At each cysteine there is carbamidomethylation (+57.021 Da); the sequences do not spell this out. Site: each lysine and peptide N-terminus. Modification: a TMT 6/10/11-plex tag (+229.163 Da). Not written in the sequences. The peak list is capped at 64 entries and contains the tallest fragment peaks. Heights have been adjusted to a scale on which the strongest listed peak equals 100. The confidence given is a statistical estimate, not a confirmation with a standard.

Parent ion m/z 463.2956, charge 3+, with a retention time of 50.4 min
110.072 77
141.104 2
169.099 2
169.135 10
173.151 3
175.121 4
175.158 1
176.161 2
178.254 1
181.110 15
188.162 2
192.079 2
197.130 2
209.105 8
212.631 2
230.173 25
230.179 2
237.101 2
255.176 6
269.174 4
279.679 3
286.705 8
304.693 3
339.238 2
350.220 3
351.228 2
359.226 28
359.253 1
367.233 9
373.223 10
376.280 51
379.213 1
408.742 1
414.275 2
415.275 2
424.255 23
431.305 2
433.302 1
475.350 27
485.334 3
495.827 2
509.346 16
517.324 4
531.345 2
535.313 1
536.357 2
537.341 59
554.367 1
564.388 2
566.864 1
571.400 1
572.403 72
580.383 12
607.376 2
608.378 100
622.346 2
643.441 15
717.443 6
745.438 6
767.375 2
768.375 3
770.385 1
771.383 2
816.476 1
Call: HGLAHAPVK (confidence 0.99)
Modifications: only the fixed ones | Mass error: +10.7 ppm | Matched intensity: 85% | Bond coverage: 8 of 8 | Protein: Polynucleotide adenylyltransferase region (Dhaf_3428, B8FPL4) | Neutral mass: 1386.865 Da | Residues the ladder does not order: none
Interpreted peaks:
b4+ 608.378
H immonium 110.072
y3+ 572.403
b3+ 537.341
y1+ 376.280
y2+ 475.350
whole tag 230.173
b2+ 424.255
a3+ 509.346
y4+ 643.441
internal AH-CO 181.110
a4+ 580.383
b5++ 373.223
internal PV-CO 169.135
b1+ 367.233
y3++ 286.705
internal AH 209.105
b5+ 745.438
a5+ 717.443
b3++ 269.174
b4++ 304.693
a1+ 339.238
internal AP-CO 141.104
internal AP 169.099
internal PV 197.130
b2++ 212.631
b6+ 816.476
b6++ 408.742
y1-NH3+ 359.253
internal GLAH 379.213

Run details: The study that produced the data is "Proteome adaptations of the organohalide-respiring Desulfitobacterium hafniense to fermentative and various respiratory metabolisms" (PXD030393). Material from Desulfitobacterium hafniense DCB-2 was analysed. Conditions of this sample: strain: DCB-2; material: cells; extract: OFF-Gel peptide fraction; fraction: 12. The proteins had been digested by trypsin. Measured on Orbitrap Fusion Lumos (HCD).